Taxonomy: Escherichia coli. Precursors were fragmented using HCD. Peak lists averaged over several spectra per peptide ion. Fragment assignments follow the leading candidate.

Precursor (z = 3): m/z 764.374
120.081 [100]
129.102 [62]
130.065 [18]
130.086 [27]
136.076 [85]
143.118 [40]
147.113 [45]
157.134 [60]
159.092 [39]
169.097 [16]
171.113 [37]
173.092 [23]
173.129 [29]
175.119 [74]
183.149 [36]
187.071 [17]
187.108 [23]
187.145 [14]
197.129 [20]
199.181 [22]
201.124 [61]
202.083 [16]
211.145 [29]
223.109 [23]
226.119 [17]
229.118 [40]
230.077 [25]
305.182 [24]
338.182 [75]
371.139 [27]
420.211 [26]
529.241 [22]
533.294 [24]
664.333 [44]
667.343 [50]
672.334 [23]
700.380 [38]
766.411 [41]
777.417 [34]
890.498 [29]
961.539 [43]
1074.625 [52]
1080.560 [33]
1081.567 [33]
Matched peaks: 129.102 y1-18, 130.086 y1-17, 147.113 y1, 201.124 y2-17, 202.083 a2, 230.077 b2, 305.182 y3, 420.211 y4, 533.294 y5, 664.333 y6, 777.417 y7, 890.498 y8, 961.539 y9, 1074.625 y10
What it could be:
#1 NDEGTEAEANSVIALLMLDSAK [good]
Mods: none | Formula: C95H159N25O38S | Monoisotopic mass: 2290.0999 Da | Cleavages seen: 10 of 21 | Organism: Escherichia coli